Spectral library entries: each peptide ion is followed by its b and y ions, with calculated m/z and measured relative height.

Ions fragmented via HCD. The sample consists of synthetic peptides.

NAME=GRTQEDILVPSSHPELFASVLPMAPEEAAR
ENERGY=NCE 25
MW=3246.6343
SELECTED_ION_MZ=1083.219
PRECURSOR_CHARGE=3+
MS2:
1) ion at 672.331, 1194 y6
2) ion at 687.306, 1021 b6
3) ion at 710.863, 1564 b13++
4) ion at 743.368, 632 y7
5) ion at 823.910, 1971 b15++
6) ion at 874.409, 414 y8
7) ion at 880.452, 2326 b16++
8) ion at 913.474, 479 b8
9) ion at 914.469, 813 y17++
10) ion at 953.987, 2849 b17++
11) ion at 971.461, 9999 y9
12) ion at 982.999, 319 y18++
13) ion at 989.505, 3230 b18++
14) ion at 1012.542, 5844 b9
15) ion at 1026.515, 497 y19++
16) ion at 1033.021, 1748 b19++
17) ion at 1082.555, 2527 b20++
18) ion at 1084.546, 5786 y10
19) ion at 1118.557, 2995 y21++
20) ion at 1139.097, 5527 b21++
21) ion at 1183.614, 1181 y11
22) ion at 1196.627, 372 b11
23) ion at 1253.144, 439 b23++
24) ion at 1270.646, 2336 y12
25) ion at 1281.175, 370 y24++
26) ion at 1283.659, 768 b12
27) ion at 1288.662, 528 b24++
28) ion at 1341.683, 1937 y13
29) ion at 1420.718, 2248 b13
30) ion at 1488.752, 1122 y14
31) ion at 1601.836, 469 y15
32) ion at 1827.931, 1081 y17
//

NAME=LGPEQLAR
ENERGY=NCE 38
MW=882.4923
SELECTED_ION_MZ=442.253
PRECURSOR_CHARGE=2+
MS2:
1) ion at 171.113, 1332 b2
2) ion at 175.119, 2754 y1
3) ion at 268.166, 359 b3
4) ion at 357.201, 3061 y6++
5) ion at 616.341, 9999 y5
6) ion at 713.394, 7016 y6
//

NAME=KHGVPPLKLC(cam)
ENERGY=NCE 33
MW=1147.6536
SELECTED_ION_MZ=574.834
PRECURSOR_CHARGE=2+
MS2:
1) ion at 179.048, 9999 y1
2) ion at 266.161, 1699 b2
3) ion at 292.133, 2077 y2
4) ion at 308.682, 248 b6++
5) ion at 323.183, 159 b3
6) ion at 365.224, 169 b7++
7) ion at 420.228, 894 y3
8) ion at 422.251, 2716 b4
9) ion at 429.271, 366 b8++
10) ion at 485.813, 1128 b9++
11) ion at 510.787, 1775 y9++
12) ion at 630.364, 672 y5
13) ion at 727.417, 7197 y6
14) ion at 729.441, 1049 b7
15) ion at 826.486, 238 y7
16) ion at 857.536, 447 b8
17) ion at 883.507, 806 y8
18) ion at 1020.566, 1024 y9
//

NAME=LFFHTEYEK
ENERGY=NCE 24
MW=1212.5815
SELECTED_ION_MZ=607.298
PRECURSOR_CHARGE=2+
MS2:
1) ion at 147.113, 1789 y1
2) ion at 261.160, 5327 b2
3) ion at 276.155, 520 y2
4) ion at 403.688, 1510 y6++
5) ion at 408.228, 645 b3
6) ion at 439.219, 1014 y3
7) ion at 477.222, 9999 y7++
8) ion at 534.245, 131 b8++
9) ion at 545.287, 1085 b4
10) ion at 550.756, 6254 y8++
11) ion at 568.261, 717 y4
12) ion at 646.335, 423 b5
13) ion at 669.309, 3286 y5
14) ion at 775.377, 726 b6
15) ion at 806.368, 4567 y6
16) ion at 938.441, 638 b7
17) ion at 953.436, 7646 y7
18) ion at 1067.483, 1766 b8
19) ion at 1100.505, 769 y8
//

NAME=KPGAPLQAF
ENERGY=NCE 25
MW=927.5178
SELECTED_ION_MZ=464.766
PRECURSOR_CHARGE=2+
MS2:
1) ion at 166.086, 9999 y1
2) ion at 226.155, 233 b2
3) ion at 237.123, 5937 y2
4) ion at 282.679, 404 b6++
5) ion at 346.708, 2671 b7++
6) ion at 354.214, 1854 b4
7) ion at 365.182, 481 y3
8) ion at 382.227, 1998 b8++
9) ion at 451.266, 572 b5
10) ion at 564.350, 3144 b6
11) ion at 575.319, 924 y5
12) ion at 692.409, 8451 b7
13) ion at 763.446, 5829 b8
//

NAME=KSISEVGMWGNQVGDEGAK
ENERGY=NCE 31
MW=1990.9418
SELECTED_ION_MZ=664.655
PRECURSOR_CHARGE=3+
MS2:
1) ion at 147.113, 2656 y1
2) ion at 216.134, 1299 b2
3) ion at 218.150, 655 y2
4) ion at 275.171, 1701 y3
5) ion at 329.218, 722 b3
6) ion at 404.214, 2556 y4
7) ion at 519.241, 1078 y5
8) ion at 545.293, 742 b5
9) ion at 576.262, 9999 y6
10) ion at 595.287, 1094 b11++
11) ion at 644.361, 1362 b6
12) ion at 659.316, 3625 b12++
13) ion at 675.331, 5224 y7
14) ion at 701.383, 1827 b7
15) ion at 803.389, 1605 y8
16) ion at 832.423, 5102 b8
17) ion at 917.432, 1825 y9
18) ion at 974.454, 3176 y10
19) ion at 1018.503, 1258 b9
20) ion at 1160.533, 720 y11
21) ion at 1189.567, 689 b11
//

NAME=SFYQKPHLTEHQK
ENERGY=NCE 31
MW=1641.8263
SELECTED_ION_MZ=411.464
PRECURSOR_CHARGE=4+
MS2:
1) ion at 147.113, 5336 y1
2) ion at 181.096, 7568 y4+++
3) ion at 206.619, 1199 y3++
4) ion at 275.171, 3083 y2
5) ion at 378.206, 1313 y6++
6) ion at 412.230, 5829 y3
7) ion at 446.735, 6059 y7++
8) ion at 470.249, 5434 y11+++
9) ion at 495.262, 9999 y8++
10) ion at 519.272, 835 y12+++
11) ion at 541.273, 2888 y4
12) ion at 551.788, 582 b9++
13) ion at 559.309, 5756 y9++
14) ion at 623.339, 1334 y10++
15) ion at 642.321, 9159 y5
16) ion at 654.325, 1418 b5
17) ion at 704.870, 635 y11++
18) ion at 755.405, 6645 y6
19) ion at 892.464, 2766 y7
20) ion at 989.516, 8285 y8
//

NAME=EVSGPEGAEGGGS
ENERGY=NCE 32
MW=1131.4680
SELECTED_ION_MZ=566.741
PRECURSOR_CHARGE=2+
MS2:
1) ion at 106.050, 7748 y1
2) ion at 163.071, 9999 y2
3) ion at 220.093, 556 y3
4) ion at 229.118, 2837 b2
5) ion at 277.114, 3711 y4
6) ion at 373.172, 351 b4
7) ion at 406.157, 2040 y5
8) ion at 477.194, 587 y6
9) ion at 534.215, 1622 y7
10) ion at 599.267, 463 b6
11) ion at 656.289, 1378 b7
12) ion at 727.326, 2683 b8
13) ion at 760.311, 1407 y9
14) ion at 817.332, 683 y10
15) ion at 856.368, 688 b9
16) ion at 904.364, 491 y11
//

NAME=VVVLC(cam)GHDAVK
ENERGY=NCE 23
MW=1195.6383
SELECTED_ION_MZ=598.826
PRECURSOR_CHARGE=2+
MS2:
1) ion at 147.113, 1721 y1
2) ion at 199.144, 5600 b2
3) ion at 298.213, 3413 b3
4) ion at 317.218, 513 y3
5) ion at 411.297, 772 b4
6) ion at 450.224, 1523 y8++
7) ion at 499.758, 9999 y9++
8) ion at 549.292, 2541 y10++
9) ion at 626.326, 2385 y6
10) ion at 786.356, 5434 y7
11) ion at 880.435, 620 b8
12) ion at 899.440, 6181 y8
13) ion at 951.472, 472 b9
14) ion at 998.509, 6284 y9
15) ion at 1050.540, 2423 b10
//

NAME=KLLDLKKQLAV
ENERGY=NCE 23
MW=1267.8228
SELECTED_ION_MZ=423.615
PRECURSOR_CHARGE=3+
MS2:
1) ion at 118.086, 1238 y1
2) ion at 189.123, 671 y2
3) ion at 242.186, 231 b2
4) ion at 302.207, 46 y3
5) ion at 343.732, 238 y6++
6) ion at 355.270, 105 b3
7) ion at 356.242, 43 b6++
8) ion at 400.274, 9999 y7++
9) ion at 420.289, 64 b7++
10) ion at 430.266, 25 y4
11) ion at 457.787, 142 y8++
12) ion at 470.297, 3757 b4
13) ion at 484.319, 166 b8++
14) ion at 514.329, 923 y9++
15) ion at 540.861, 825 b9++
16) ion at 558.361, 677 y5
17) ion at 570.871, 2223 y10++
18) ion at 576.379, 2610 b10++
19) ion at 583.381, 212 b5
20) ion at 686.456, 174 y6
21) ion at 711.476, 54 b6
22) ion at 799.540, 30 y7
23) ion at 914.567, 37 y8
//

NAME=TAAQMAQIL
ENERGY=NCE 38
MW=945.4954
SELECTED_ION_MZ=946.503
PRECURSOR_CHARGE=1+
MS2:
1) ion at 132.102, 724 y1
2) ion at 173.092, 9999 b2
3) ion at 244.129, 6728 b3
4) ion at 372.188, 4711 b4
5) ion at 503.228, 1756 b5
//